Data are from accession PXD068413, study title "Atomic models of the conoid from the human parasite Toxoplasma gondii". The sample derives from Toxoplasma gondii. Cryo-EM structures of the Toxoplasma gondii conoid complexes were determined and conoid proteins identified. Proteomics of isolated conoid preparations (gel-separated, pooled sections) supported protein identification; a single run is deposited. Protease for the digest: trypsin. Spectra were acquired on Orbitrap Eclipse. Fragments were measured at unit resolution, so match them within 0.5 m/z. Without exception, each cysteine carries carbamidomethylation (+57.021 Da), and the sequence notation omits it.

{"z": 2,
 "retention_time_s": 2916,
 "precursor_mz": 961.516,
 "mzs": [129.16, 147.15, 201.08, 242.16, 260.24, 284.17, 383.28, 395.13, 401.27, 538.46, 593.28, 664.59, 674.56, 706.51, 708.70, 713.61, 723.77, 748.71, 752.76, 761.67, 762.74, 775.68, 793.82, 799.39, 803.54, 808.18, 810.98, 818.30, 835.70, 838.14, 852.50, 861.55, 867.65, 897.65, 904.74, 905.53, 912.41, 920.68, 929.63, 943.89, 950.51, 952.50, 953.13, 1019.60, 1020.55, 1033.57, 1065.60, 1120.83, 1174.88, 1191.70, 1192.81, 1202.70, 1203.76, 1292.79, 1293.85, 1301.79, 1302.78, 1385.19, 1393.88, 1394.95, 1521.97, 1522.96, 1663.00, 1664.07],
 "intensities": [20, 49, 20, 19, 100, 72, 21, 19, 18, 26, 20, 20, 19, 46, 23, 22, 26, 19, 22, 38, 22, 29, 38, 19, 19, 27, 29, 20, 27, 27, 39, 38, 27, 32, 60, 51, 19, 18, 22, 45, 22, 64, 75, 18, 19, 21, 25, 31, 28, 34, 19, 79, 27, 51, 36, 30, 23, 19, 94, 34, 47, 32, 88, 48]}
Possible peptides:
  ISTVQTTATDRPIYDIK, probability 99%
Formula: C84H140N22O29
Calculated monoisotopic mass: 1921.0157 Da
Matched intensity: 54%
Bonds covered: 13 of 16
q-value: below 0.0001
Protein: Peptidyl-prolyl cis-trans isomerase (TGME49_270560, A0A125YV51)
Location: 168-184
Taxon: Toxoplasma gondii
Neutral mass: 1921.017 Da
Annotated peaks:
129.16,y(1)-H2O
147.15,y(1)
201.08,b(2)
260.24,y(2)
284.17,b(3)-H2O
383.28,b(4)-H2O
401.27,b(4)
538.46,y(4)
713.61,b(7)-H2O
748.71,y(6)
752.76,y(13)-H2O++
761.67,y(13)++
810.98,y(14)++
861.55,y(15)++
904.74,y(7)
952.50,precursor-H2O++
1019.60,y(8)
1120.83,y(9)
1174.88,b(11)
1191.70,y(10)
1192.81,y(10) iso1
1292.79,y(11)
1293.85,y(11) iso1
1393.88,y(12)
1394.95,y(12) iso1
1521.97,y(13)
1522.96,y(13) iso1
1663.00,b(15)
1664.07,b(15) iso1